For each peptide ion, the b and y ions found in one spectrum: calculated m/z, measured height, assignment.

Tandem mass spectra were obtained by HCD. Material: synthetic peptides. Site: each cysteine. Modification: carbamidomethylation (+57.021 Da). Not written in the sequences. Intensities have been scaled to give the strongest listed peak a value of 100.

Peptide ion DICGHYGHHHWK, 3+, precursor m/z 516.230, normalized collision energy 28
#1 mz:801.3903 y:2 annotation:y_6
#2 mz:716.3280 y:2 annotation:y_11^2
#3 mz:659.7859 y:100 annotation:y_10^2
#4 mz:607.7491 y:2 annotation:b_10^2
#5 mz:607.3099 y:4 annotation:y_4
#6 mz:579.7706 y:25 annotation:y_9^2
#7 mz:551.2599 y:6 annotation:y_8^2
#8 mz:482.7305 y:3 annotation:y_7^2
#9 mz:470.2510 y:5 annotation:y_3
#10 mz:389.1489 y:2 annotation:b_3
#11 mz:333.1921 y:5 annotation:y_2
#12 mz:304.1586 y:1 annotation:y_4^2
#13 mz:229.1183 y:10 annotation:b_2
#14 mz:147.1128 y:8 annotation:y_1

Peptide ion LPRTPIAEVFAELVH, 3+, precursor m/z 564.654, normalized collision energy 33
#1 mz:1325.7100 y:1 annotation:y_12
#2 mz:1324.7260 y:1 annotation:b_12
#3 mz:1124.6462 y:1 annotation:b_10
#4 mz:1014.5255 y:4 annotation:y_9
#5 mz:977.5778 y:19 annotation:b_9
#6 mz:943.4883 y:4 annotation:y_8
#7 mz:878.5094 y:86 annotation:b_8
#8 mz:814.4457 y:12 annotation:y_7
#9 mz:789.9355 y:3 annotation:y_14^2
#10 mz:749.4669 y:32 annotation:b_7
#11 mz:741.4092 y:1 annotation:y_13^2
#12 mz:715.3774 y:51 annotation:y_6
#13 mz:678.4297 y:28 annotation:b_6
#14 mz:598.3453 y:1 annotation:b_11^2
#15 mz:568.3090 y:53 annotation:y_5
#16 mz:565.3456 y:10 annotation:b_5
#17 mz:562.8268 y:1 annotation:b_10^2
#18 mz:497.2718 y:26 annotation:y_4
#19 mz:489.2926 y:5 annotation:b_9^2
#20 mz:468.2929 y:11 annotation:b_4
#21 mz:439.7584 y:27 annotation:b_8^2
#22 mz:407.7265 y:2 annotation:y_7^2
#23 mz:375.2371 y:10 annotation:b_7^2
#24 mz:368.2292 y:19 annotation:y_3
#25 mz:367.2452 y:3 annotation:b_3
#26 mz:358.1923 y:14 annotation:y_6^2
#27 mz:339.7185 y:6 annotation:b_6^2
#28 mz:284.6581 y:1 annotation:y_5^2
#29 mz:283.1765 y:21 annotation:b_5^2
#30 mz:255.1452 y:43 annotation:y_2
#31 mz:234.6501 y:3 annotation:b_4^2
#32 mz:211.1441 y:3 annotation:b_2
#33 mz:156.0768 y:100 annotation:y_1

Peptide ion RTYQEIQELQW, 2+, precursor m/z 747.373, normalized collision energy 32
#1 mz:1289.6484 y:26 annotation:b_10
#2 mz:1161.5898 y:37 annotation:b_9
#3 mz:1048.5059 y:100 annotation:b_8
#4 mz:919.4632 y:34 annotation:b_7
#5 mz:791.4046 y:43 annotation:b_6
#6 mz:678.3206 y:47 annotation:b_5
#7 mz:549.2780 y:9 annotation:b_4
#8 mz:524.7565 y:9 annotation:b_8^2
#9 mz:460.2352 y:3 annotation:b_7^2
#10 mz:446.2398 y:1 annotation:y_3
#11 mz:421.2194 y:3 annotation:b_3
#12 mz:396.2060 y:9 annotation:b_6^2
#13 mz:339.6639 y:5 annotation:b_5^2
#14 mz:333.1557 y:10 annotation:y_2
#15 mz:258.1561 y:2 annotation:b_2
#16 mz:205.0972 y:15 annotation:y_1

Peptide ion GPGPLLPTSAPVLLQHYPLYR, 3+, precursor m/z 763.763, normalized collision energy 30
#1 mz:1398.7892 y:9 annotation:y_11
#2 mz:1202.6681 y:5 annotation:y_9
#3 mz:1089.5840 y:7 annotation:y_8
#4 mz:1068.1042 y:3 annotation:y_19^2
#5 mz:988.5462 y:10 annotation:b_11
#6 mz:976.4999 y:13 annotation:y_7
#7 mz:934.5251 y:11 annotation:y_16^2
#8 mz:877.9830 y:100 annotation:y_15^2
#9 mz:848.4413 y:11 annotation:y_6
#10 mz:829.4567 y:4 annotation:y_14^2
#11 mz:820.4564 y:2 annotation:b_9
#12 mz:778.9328 y:5 annotation:y_13^2
#13 mz:735.4168 y:4 annotation:y_12^2
#14 mz:711.3824 y:11 annotation:y_5
#15 mz:699.8983 y:16 annotation:y_11^2
#16 mz:601.8376 y:3 annotation:y_9^2
#17 mz:548.3191 y:19 annotation:y_4
#18 mz:535.3239 y:31 annotation:b_6
#19 mz:424.7243 y:3 annotation:y_6^2
#20 mz:422.2398 y:11 annotation:b_5
#21 mz:212.1030 y:3 annotation:b_3
#22 mz:175.1190 y:8 annotation:y_1
#23 mz:155.0815 y:6 annotation:b_2

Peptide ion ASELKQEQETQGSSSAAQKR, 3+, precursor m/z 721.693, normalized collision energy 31
#1 mz:1272.6067 y:6 annotation:b_11
#2 mz:1249.6132 y:5 annotation:y_12
#3 mz:1144.5481 y:11 annotation:b_10
#4 mz:1120.5706 y:12 annotation:y_11
#5 mz:1046.5168 y:6 annotation:y_19^2
#6 mz:1043.5004 y:17 annotation:b_9
#7 mz:1019.5228 y:34 annotation:y_10
#8 mz:1003.0009 y:10 annotation:y_18^2
#9 mz:938.4796 y:15 annotation:y_17^2
#10 mz:914.4578 y:17 annotation:b_8
#11 mz:891.4643 y:100 annotation:y_9
#12 mz:881.9376 y:33 annotation:y_16^2
#13 mz:834.4428 y:36 annotation:y_8
#14 mz:817.8901 y:42 annotation:y_15^2
#15 mz:786.3992 y:18 annotation:b_7
#16 mz:753.8608 y:18 annotation:y_14^2
#17 mz:747.4108 y:40 annotation:y_7
#18 mz:689.3395 y:13 annotation:y_13^2
#19 mz:665.3177 y:12 annotation:b_12^2
#20 mz:660.3787 y:26 annotation:y_6
#21 mz:636.8069 y:4 annotation:b_11^2
#22 mz:625.3102 y:14 annotation:y_12^2
#23 mz:573.3467 y:15 annotation:y_5
#24 mz:572.7776 y:15 annotation:b_10^2
#25 mz:560.7889 y:25 annotation:y_11^2
#26 mz:522.2538 y:15 annotation:b_9^2
#27 mz:510.2651 y:19 annotation:y_10^2
#28 mz:502.3096 y:14 annotation:y_4
#29 mz:457.7325 y:8 annotation:b_8^2
#30 mz:446.2358 y:24 annotation:y_9^2
#31 mz:431.2725 y:6 annotation:y_3
#32 mz:417.7250 y:18 annotation:y_8^2
#33 mz:401.2031 y:16 annotation:b_4
#34 mz:374.2090 y:12 annotation:y_7^2
#35 mz:330.6930 y:5 annotation:y_6^2
#36 mz:303.2139 y:5 annotation:y_2
#37 mz:288.1190 y:25 annotation:b_3
#38 mz:175.1190 y:8 annotation:y_1
#39 mz:159.0764 y:13 annotation:b_2

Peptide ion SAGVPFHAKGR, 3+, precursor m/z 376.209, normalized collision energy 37
#1 mz:812.4526 y:38 annotation:y_7
#2 mz:715.3998 y:39 annotation:y_6
#3 mz:568.3314 y:82 annotation:y_5
#4 mz:431.2725 y:97 annotation:y_4
#5 mz:406.7299 y:32 annotation:y_7^2
#6 mz:360.2354 y:31 annotation:y_3
#7 mz:358.2036 y:29 annotation:y_6^2
#8 mz:284.6693 y:100 annotation:y_5^2
#9 mz:232.1404 y:13 annotation:y_2
#10 mz:216.0979 y:22 annotation:b_3
#11 mz:175.1190 y:14 annotation:y_1
#12 mz:159.0764 y:33 annotation:b_2

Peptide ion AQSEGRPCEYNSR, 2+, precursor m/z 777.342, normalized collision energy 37
#1 mz:1379.5645 y:8 annotation:b_12
#2 mz:1292.5325 y:12 annotation:b_11
#3 mz:1015.4261 y:19 annotation:b_9
#4 mz:925.3832 y:100 annotation:y_7
#5 mz:828.3305 y:7 annotation:y_6
#6 mz:677.7939 y:6 annotation:y_11^2
#7 mz:668.2998 y:8 annotation:y_5
#8 mz:629.3002 y:28 annotation:b_6
#9 mz:569.7565 y:42 annotation:y_9^2
#10 mz:541.2458 y:5 annotation:y_8^2
#11 mz:539.2573 y:27 annotation:y_4
#12 mz:463.1953 y:9 annotation:y_7^2
#13 mz:376.1939 y:9 annotation:y_3
#14 mz:287.1350 y:9 annotation:b_3
#15 mz:262.1510 y:7 annotation:y_2
#16 mz:200.1030 y:37 annotation:b_2
#17 mz:175.1190 y:35 annotation:y_1